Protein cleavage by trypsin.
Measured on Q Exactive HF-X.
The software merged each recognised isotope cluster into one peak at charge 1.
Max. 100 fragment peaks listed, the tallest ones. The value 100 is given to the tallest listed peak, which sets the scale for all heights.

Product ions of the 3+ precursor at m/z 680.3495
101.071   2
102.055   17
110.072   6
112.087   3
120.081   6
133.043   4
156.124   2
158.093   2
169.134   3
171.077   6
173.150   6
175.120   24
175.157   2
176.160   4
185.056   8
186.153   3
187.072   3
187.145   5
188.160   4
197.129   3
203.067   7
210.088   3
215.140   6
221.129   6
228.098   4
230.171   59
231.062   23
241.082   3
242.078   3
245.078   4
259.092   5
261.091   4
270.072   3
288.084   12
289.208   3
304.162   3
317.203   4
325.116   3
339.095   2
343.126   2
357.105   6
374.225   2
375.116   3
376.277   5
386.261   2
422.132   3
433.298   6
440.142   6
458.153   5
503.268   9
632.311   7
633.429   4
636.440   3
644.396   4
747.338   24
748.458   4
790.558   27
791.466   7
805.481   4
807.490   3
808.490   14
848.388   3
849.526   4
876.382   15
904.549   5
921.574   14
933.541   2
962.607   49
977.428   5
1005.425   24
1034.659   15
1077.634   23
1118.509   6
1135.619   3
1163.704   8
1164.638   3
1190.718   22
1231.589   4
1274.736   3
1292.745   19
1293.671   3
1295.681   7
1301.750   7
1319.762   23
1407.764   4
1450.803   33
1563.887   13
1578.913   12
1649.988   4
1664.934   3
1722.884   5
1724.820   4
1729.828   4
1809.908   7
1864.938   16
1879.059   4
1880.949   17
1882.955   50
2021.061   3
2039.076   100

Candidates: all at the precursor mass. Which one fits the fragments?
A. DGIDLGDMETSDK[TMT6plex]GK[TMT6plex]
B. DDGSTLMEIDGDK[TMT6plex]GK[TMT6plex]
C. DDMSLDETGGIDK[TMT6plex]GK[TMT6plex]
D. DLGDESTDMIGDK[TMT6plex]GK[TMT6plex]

Best fit: B
In terms of matched b and y ions, the counts are 3 for A, 13 for B, 4 for C and 4 for D.

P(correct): 0.99
Peak labels:
* 102.055 = E immonium
* 203.067 = a2
* 230.171 = intact tag
* 231.062 = b2
* 270.072 = b3-H2O
* 288.084 = b3
* 357.105 = b4-H2O
* 375.116 = b4
* 376.277 = y1
* 433.298 = y2
* 458.153 = b5-H2O
* 790.558 = y3
* 962.607 = y5
* 1077.634 = y6
* 1190.718 = y7
* 1301.750 = y8-H2O
* 1319.762 = y8
* 1450.803 = y9
* 1563.887 = y10
* 1664.934 = y11